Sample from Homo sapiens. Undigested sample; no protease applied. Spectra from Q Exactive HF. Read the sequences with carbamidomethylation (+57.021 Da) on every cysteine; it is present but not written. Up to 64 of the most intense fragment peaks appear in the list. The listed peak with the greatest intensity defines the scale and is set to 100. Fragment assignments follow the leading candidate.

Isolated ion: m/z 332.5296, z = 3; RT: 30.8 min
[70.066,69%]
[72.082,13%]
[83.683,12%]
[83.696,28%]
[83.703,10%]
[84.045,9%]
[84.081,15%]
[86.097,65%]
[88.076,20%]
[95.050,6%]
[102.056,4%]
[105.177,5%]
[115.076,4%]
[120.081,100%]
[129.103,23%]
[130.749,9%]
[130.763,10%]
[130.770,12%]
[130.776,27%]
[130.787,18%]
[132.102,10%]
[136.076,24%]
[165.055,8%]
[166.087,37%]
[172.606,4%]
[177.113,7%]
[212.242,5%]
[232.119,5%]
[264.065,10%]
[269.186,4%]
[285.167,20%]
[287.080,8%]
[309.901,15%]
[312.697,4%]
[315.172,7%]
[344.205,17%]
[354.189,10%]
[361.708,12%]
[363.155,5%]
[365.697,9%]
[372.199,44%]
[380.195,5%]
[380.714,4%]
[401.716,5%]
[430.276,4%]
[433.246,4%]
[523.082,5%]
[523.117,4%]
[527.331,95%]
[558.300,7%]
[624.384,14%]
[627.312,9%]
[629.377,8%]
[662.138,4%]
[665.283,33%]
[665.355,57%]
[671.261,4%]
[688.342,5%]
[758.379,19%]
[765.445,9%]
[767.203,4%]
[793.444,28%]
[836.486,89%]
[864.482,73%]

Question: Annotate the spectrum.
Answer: [(527.33, "y5"), (836.49, "a8"), (864.48, "b8"), (70.07, "P immonium"), (86.10, "L/I immonium"), (372.20, "b3"), (793.44, "b7"), (285.17, "b2"), (344.21, "a3"), (624.38, "y6"), (361.71, "b6(2+)"), (354.19, "b3-H2O"), (132.10, "y1"), (765.45, "a7"), (84.05, "Q-NH3 immonium"), (430.28, "y4"), (312.70, "y6(2+)")]

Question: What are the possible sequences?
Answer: RQSPPRAAL
Posterior probability: 99%

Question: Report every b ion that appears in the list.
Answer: b2, b3, b6, b7 and b8.

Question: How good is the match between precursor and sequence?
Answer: The error is -0.2 ppm, given a calculated m/z of 332.5297.

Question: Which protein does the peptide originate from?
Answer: Dyslexia-associated protein KIAA0319-like protein (KIAA0319L, Q8IZA0), residues 162 to 170.

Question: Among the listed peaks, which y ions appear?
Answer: y1, y4, y5 and y6.